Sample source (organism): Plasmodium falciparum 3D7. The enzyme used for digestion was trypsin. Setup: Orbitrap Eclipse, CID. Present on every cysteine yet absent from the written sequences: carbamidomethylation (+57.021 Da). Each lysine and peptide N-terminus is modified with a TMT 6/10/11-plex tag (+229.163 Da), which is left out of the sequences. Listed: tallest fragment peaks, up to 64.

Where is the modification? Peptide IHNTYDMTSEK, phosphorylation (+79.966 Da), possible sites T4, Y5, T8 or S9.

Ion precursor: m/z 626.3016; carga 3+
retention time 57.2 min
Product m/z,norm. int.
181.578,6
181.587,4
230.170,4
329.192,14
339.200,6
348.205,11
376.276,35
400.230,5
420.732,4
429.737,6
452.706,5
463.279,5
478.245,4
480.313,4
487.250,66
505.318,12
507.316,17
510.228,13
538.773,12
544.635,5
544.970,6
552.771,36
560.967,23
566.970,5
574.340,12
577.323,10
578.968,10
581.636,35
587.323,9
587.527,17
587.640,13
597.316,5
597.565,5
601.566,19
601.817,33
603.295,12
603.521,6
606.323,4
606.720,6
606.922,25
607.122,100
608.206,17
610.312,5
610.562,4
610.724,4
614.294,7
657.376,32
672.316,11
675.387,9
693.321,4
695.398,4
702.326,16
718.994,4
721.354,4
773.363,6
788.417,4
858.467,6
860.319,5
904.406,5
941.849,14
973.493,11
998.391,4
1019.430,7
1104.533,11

Take b8 2+ at 603.295 and y3 at 672.316: this evidence fits S9 and not T8. The site that agrees with b6 2+ at 487.250, b7 2+ at 552.771 and b8 2+ at 603.295 is S9 and not Y5. Fits S9, not T4: b6 2+ at 487.250, b7 2+ at 552.771 and b8 2+ at 603.295. S9 bears the modification, and the peptide is IHNTYDMTS[Phospho]EK.

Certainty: 0.99
What each peak is: cleaved tag at 230.170 | b4-H2O 2+ at 339.200 | b4 2+ at 348.205 | y1 at 376.276 | b5-H2O 2+ at 420.732 | b5 2+ at 429.737 | y5 2+ at 452.706 | b6-H2O 2+ at 478.245 | b2 at 480.313 | b6 2+ at 487.250 | y2 at 505.318 | b7 2+ at 552.771 | y3-H3PO4 at 574.340 | b3-NH3 at 577.323 | b8 2+ at 603.295 | y3 at 672.316 | y4-H3PO4 at 675.387 | b4 at 695.398 | b10-H3PO4 2+ at 702.326 | y4 at 773.363 | b5 at 858.467 | y5 at 904.406 | b6 at 973.493 | y6 at 1019.430 | b7 at 1104.533